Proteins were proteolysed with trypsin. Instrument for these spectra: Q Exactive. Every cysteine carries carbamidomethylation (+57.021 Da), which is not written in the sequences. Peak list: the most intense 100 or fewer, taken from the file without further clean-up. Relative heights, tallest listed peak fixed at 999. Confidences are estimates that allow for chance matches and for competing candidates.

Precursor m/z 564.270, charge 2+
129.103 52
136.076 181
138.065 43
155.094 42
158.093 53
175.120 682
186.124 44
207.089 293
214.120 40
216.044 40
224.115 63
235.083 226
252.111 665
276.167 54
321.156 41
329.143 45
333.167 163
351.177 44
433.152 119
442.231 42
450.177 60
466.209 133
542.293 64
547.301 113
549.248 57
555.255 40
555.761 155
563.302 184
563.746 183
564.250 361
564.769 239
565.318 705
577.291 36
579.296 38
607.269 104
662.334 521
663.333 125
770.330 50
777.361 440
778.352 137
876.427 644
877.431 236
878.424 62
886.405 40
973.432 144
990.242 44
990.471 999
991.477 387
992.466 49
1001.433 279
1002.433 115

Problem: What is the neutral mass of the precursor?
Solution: (m/z − 1.00728) × 2 = 1126.525 Da.

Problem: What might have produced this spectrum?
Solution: HNVDLVCDR - 0.99

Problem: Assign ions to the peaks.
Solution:
175.12  y1
450.18  y3
549.25  y4
662.33  y5
777.36  y6
876.43  y7
990.47  y8
252.11  b2
351.18  b3
466.21  b4
579.30  b5
158.09  y1-NH3
433.15  y3-NH3
235.08  b2-NH3
333.17  b3-H2O
224.12  a2
555.76  precursor-NH3++
186.12  internal NV-CO
214.12  internal NV
442.23  internal NVDL
663.33  y5 iso1
877.43  y7 iso1
991.48  y8 iso1